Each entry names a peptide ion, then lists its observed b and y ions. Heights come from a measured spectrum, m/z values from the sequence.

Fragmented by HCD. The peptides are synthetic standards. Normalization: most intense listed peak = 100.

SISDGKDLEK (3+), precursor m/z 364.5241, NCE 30
147.113 66 y1
201.123 38 b2
276.155 19 y2
345.195 66 y6 2+
389.239 19 y3
402.709 37 y7 2+
446.225 100 y8 2+
502.767 5 y9 2+
504.266 37 y4
588.299 5 b6
632.361 10 y5
689.383 62 y6
804.410 17 y7
891.442 11 y8

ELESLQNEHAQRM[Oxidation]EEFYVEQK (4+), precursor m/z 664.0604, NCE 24
147.113 3 y1
243.134 10 b2
275.171 5 y2
372.177 1 b3
404.214 1 y3
503.282 4 y4
570.935 2 y13 3+
571.262 2 b14 3+
613.949 3 y14 3+
614.276 3 b15 3+
640.299 2 b11 2+
651.964 23 y15 3+
666.346 3 y5
687.822 2 y10 2+
694.650 48 y16 3+
732.344 41 y17 3+
751.851 2 y11 2+
761.355 100 y18 3+
787.369 4 y12 2+
793.690 2 b19 3+
804.369 60 y19 3+
813.414 2 y6
842.064 1 y20 3+
855.899 4 y13 2+
856.389 3 b14 2+
920.420 1 y14 2+
920.910 2 b15 2+
977.442 4 y15 2+
1041.471 2 y16 2+

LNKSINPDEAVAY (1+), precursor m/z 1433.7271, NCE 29
228.134 8 b2
356.229 16 b3
443.261 31 b4
556.345 25 b5
670.388 95 b6
764.346 66 y7
767.441 8 b7
878.389 26 y8
882.468 45 b8
1011.511 42 b9
1078.505 3 y10
1082.548 62 b10
1181.616 100 b11
1206.600 22 y11
1252.653 70 b12
1320.643 4 y12

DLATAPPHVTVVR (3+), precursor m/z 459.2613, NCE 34
175.119 13 y1
229.118 23 b2
274.187 1 y2
300.155 4 b3
355.719 22 y6 2+
373.256 1 y3
401.203 1 b4
404.245 24 y7 2+
452.772 100 y8 2+
474.303 9 y4
488.290 7 y9 2+
538.814 2 y10 2+
573.372 8 y5
574.333 6 y11 2+
710.431 6 y6
807.484 18 y7
904.536 8 y8
975.573 1 y9

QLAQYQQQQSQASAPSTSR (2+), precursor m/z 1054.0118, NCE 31
175.119 3 y1
242.150 11 b2
262.151 4 y2
313.187 16 b3
363.199 6 y3
441.246 8 b4
450.231 5 y4
547.283 100 y5
604.309 6 b5
618.321 32 y6
705.353 32 y7
732.367 5 b6
776.390 23 y8
860.426 6 b7
897.922 4 y16 2+
904.448 13 y9
988.485 4 b8
991.480 29 y10
1119.539 27 y11
1247.597 27 y12
1375.656 27 y13
1503.715 24 y14
1666.778 19 y15
1865.874 6 y17

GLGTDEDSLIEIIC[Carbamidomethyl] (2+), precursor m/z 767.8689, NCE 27
179.048 100 y1
228.134 3 b3
292.133 78 y2
405.217 9 y3
534.259 8 y4
688.278 6 b7
888.395 11 b9
1001.479 15 b10
1130.521 40 b11
1243.605 27 b12
1356.689 9 b13

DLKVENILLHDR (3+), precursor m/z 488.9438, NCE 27
175.119 10 y1
214.106 12 y3 2+
229.118 7 b2
270.648 13 y4 2+
290.146 7 y2
327.190 11 y5 2+
350.187 4 b6 2+
357.213 2 b3
383.732 3 y6 2+
406.729 4 b7 2+
427.205 52 y3
440.754 6 y7 2+
456.282 5 b4
463.271 2 b8 2+
505.275 12 y8 2+
519.813 1 b9 2+
540.289 100 y4
554.809 41 y9 2+
585.324 7 b5
588.343 2 b10 2+
618.857 41 y10 2+
645.856 2 b11 2+
653.373 45 y5
675.399 1 y11 2+
699.367 37 b6
766.457 4 y6
812.451 35 b7
880.500 4 y7
925.535 7 b8
1009.543 2 y8
1038.619 2 b9
1108.611 1 y9

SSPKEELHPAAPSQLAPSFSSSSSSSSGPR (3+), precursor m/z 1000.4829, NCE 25
175.071 1 b2
272.172 1 y2
329.193 1 y3
400.219 1 b4
416.225 1 y4
454.727 1 b8 2+
503.254 2 b9 2+
503.257 2 y5
529.262 1 b5
538.772 2 b10 2+
574.291 11 b11 2+
586.763 1 y12 2+
590.289 2 y6
622.817 1 b12 2+
630.279 3 y13 2+
658.304 1 b6
666.333 1 b13 2+
677.321 4 y7
678.805 49 y14 2+
714.323 10 y15 2+
730.362 8 b14 2+
764.353 4 y8
770.866 1 y16 2+
771.388 3 b7
786.904 29 b15 2+
822.423 100 b16 2+
834.895 1 y17 2+
851.385 6 y9
870.949 3 b17 2+
908.447 21 b8
914.465 3 b18 2+
926.937 16 y19 2+
938.417 9 y10
962.456 5 y20 2+
988.000 6 b19 2+
1005.500 1 b9
1025.449 16 y11
1031.516 3 b20 2+
1046.501 19 y22 2+
1075.032 2 b21 2+
1076.537 3 b10
1115.030 3 y23 2+
1118.548 2 b22 2+
1147.574 13 b11
1162.064 1 b23 2+
1171.572 1 y24 2+
1172.518 6 y12
1205.580 2 b24 2+
1236.094 1 y25 2+
1244.627 1 b12
1259.550 5 y13
1292.612 1 b26 2+
1300.615 2 y26 2+
1336.128 1 b27 2+
1356.603 80 y14
1364.638 1 b28 2+
1364.662 1 y27 2+
1413.165 1 b29 2+
1413.189 1 y28 2+
1427.640 11 y15
1459.718 2 b14
1540.724 2 y16
1572.802 3 b15
1643.839 14 b16
1668.782 1 y17
1852.867 1 y19

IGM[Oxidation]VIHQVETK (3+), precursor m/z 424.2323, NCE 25
147.113 3 y1
171.113 4 b2
248.160 13 y2
318.148 2 b3
334.183 1 b6 2+
371.198 5 y6 2+
377.203 3 y3
398.213 1 b7 2+
417.217 2 b4
427.740 5 y7 2+
476.271 3 y4
477.274 8 y8 2+
512.268 1 b9 2+
530.301 1 b5
550.792 12 y9 2+
579.303 100 y10 2+
604.330 5 y5
741.389 11 y6
854.473 6 y7
894.487 1 b8
953.541 4 y8

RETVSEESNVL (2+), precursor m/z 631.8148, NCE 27
132.102 4 y1
231.170 10 y2
286.151 1 b2
351.674 1 b6 2+
387.199 3 b3
416.196 12 b7 2+
432.245 1 y4
459.712 8 b8 2+
486.267 16 b4
516.733 10 b9 2+
566.267 49 b10 2+
573.299 9 b5
702.342 20 b6
831.384 25 b7
918.416 16 b8
1032.459 100 b9
1131.528 10 b10